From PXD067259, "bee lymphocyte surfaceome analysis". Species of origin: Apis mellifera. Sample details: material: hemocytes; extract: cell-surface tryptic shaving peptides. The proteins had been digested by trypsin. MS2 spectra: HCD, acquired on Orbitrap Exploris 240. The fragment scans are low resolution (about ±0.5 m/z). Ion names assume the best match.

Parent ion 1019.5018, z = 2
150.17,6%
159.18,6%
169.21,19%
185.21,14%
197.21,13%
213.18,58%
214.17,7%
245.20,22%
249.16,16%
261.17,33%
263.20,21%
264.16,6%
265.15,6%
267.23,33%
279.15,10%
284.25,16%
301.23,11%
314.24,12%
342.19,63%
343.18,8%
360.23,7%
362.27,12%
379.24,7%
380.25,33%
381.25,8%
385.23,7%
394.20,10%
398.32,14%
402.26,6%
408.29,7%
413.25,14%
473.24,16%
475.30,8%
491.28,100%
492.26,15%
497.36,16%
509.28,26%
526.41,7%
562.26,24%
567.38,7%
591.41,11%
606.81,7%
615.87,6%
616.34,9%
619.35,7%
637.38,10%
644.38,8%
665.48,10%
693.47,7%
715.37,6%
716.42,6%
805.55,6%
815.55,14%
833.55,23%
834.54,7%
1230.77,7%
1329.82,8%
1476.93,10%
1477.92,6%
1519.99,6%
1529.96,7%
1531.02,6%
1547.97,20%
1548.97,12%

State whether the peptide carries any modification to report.
No modification to report.

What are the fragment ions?
y1 at 150.17; y2 at 279.15; y3 at 394.20; y4 at 491.28; y5 at 562.26; b2 at 267.23; b3 at 380.25; b4 at 509.28; b5 at 637.38; b7 at 833.55; b11 at 1230.77; b11 2+ at 615.87; b12 at 1329.82; b12 2+ at 665.48; b13 at 1476.93; b14 at 1547.97; y2-H2O at 261.17; y4-H2O at 473.24; b2-H2O at 249.16; b3-H2O at 362.27; b5-H2O at 619.35; b6-H2O at 716.42; b7-H2O at 815.55; a7 at 805.55; a14 at 1519.99; b3 iso1 at 381.25; y4 iso1 at 492.26; b7 iso1 at 834.54; b13 iso1 at 1477.92; b14 iso1 at 1548.97

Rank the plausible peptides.
EHLEKPVPVSNVFAPDEM 99%

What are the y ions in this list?
y1, y2, y3, y4 and y5.

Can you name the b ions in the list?
b2, b3, b4, b5, b7, b11, b12, b13 and b14.